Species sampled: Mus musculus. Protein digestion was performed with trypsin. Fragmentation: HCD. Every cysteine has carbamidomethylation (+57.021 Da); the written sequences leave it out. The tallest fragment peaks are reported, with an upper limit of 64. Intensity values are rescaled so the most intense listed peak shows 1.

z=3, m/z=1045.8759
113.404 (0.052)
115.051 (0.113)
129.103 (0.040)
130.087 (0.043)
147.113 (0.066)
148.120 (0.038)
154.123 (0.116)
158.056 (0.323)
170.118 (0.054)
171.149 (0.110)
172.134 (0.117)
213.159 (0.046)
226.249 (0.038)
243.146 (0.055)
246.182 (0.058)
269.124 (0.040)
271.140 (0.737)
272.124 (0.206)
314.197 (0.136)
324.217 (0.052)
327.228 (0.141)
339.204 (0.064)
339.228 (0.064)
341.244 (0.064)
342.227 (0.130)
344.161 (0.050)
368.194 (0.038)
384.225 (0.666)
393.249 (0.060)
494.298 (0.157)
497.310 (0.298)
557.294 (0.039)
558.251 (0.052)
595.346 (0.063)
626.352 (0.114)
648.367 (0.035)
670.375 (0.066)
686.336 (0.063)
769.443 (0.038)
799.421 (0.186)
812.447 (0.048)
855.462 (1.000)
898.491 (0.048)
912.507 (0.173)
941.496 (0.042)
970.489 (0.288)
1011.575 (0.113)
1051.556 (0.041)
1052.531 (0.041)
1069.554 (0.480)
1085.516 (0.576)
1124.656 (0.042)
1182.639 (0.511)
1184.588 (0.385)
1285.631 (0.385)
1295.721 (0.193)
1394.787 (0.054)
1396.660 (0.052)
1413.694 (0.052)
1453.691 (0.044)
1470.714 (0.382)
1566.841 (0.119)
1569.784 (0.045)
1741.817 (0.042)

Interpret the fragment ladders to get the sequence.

In neutral form, the 3+ precursor at m/z 1045.8759 has a mass of 3134.606 Da.

y ladder as read from the C-terminus, with water plus a proton (19.018) as the base:
y1 147.113: +128.095 = K
y2 246.182: +99.069 = V
y3 393.249: +147.067 = F
y4 494.298: +101.049 = T
y5 595.346: +101.048 = T
y7 855.462: +260.116 = a gap, perhaps L/I + M(+15.99), or P + Y
y8 970.489: +115.027 = D
y9 1085.516: +115.027 = D
y10 1184.588: +99.072 = V
y11 1285.631: +101.043 = T
y12 1413.694: +128.063 = Q
y13 1470.714: +57.020 = G
y14 1569.784: +99.070 = V
y16 1741.817: +172.033 = a gap, perhaps D + G
Spacing between the final y ion and MH+: 1393.80 = an unread stretch

b ladder from the N-terminus, baseline proton = 1.007:
b1 158.056: +157.049 = N with the terminal +43.01
b2 271.140: +113.084 = L/I
b3 384.225: +113.085 = L/I
b4 497.310: +113.085 = L/I
b5 626.352: +129.042 = E
b? 1069.554: +443.202 = an unread stretch
b? 1182.639: +113.085 = L/I
b? 1295.721: +113.082 = L/I
b? 1394.787: +99.066 = V
b? 1566.841: +172.054 = a gap, perhaps D + G

From these steps alone: (+43.01)-NLLLE<gap 443.202>LLV<gap 172.054>VGQTVDD<gap 260.116>TTFVK. Any L could be I.

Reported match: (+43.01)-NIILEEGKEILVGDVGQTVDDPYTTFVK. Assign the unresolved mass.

EGKE weighs 443.202, for the gap of 443.202.
GD weighs 172.048, for the gap of 172.054.
PY weighs 260.116, for the gap of 260.116.
The whole peptide comes to 3134.602 Da, against 3134.606 measured.

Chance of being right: 0.90
Annotated peaks:
ion	m/z
y1	147.11
y2	246.18
y3	393.25
y4	494.30
y5	595.35
y7	855.46
y8	970.49
y9	1085.52
y10	1184.59
y11	1285.63
y12	1413.69
y13	1470.71
y14	1569.78
y16	1741.82
b1	158.06
b2	271.14
b3	384.23
b4	497.31
b5	626.35
b9	1069.55
b10	1182.64
b11	1295.72
b11++	648.37
b12	1394.79
b14	1566.84
y1-H2O	129.10
y1-NH3	130.09
y12-NH3	1396.66
y13-NH3	1453.69
b9-NH3	1052.53
a2	243.15
LV internal	213.16
VGD internal	272.12